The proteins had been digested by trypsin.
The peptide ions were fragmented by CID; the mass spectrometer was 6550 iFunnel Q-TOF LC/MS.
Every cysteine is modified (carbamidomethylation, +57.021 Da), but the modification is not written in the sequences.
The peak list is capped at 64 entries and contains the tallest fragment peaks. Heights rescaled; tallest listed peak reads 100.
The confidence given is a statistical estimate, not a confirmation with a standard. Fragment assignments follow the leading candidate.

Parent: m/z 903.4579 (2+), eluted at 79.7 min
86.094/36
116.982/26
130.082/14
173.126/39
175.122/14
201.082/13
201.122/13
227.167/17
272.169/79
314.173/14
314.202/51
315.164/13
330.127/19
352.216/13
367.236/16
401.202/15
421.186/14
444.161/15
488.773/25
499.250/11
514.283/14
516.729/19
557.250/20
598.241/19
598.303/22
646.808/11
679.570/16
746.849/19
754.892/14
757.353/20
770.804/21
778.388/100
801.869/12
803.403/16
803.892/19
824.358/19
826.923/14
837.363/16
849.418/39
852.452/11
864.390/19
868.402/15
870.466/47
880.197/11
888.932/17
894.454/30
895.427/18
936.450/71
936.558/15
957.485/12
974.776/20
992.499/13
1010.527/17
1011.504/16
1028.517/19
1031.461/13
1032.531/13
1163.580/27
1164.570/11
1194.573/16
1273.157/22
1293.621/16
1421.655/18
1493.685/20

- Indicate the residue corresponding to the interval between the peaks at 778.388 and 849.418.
  Gap of 71.030 observed, consistent with residue mass 71.037 for alanine (A).

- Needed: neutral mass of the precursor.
  It comes to 1804.901 Da, via (m/z − 1.00728) × 2.

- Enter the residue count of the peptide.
  Number of residues: 16.

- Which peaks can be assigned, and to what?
  175.122 (y1+) | 272.169 (y2+) | 778.388 (y6+) | 849.418 (y7+) | 936.450 (y8+) | 1163.580 (y10+) | 646.808 (y11++) | 1421.655 (y12+) | 746.849 (y13++) | 803.403 (y14++) | 201.122 (b2+) | 314.202 (b3+) | 514.283 (b5+) | 757.353 (b7+) | 870.466 (b8+) | 957.485 (b9+) | 1028.517 (b10+) | 1032.531 (y9-NH3+) | 367.236 (b4-H2O+) | 852.452 (b8-H2O+) | 1010.527 (b10-H2O+) | 1011.504 (b10-NH3+) | 173.126 (a2+) | 894.454 (precursor-H2O++) | 315.164 (int NLS) | 330.127 (int AEE) | 86.094 (Imm-L/I)

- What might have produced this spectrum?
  {"SIIAEENLSAPFDFPR": "near certain"}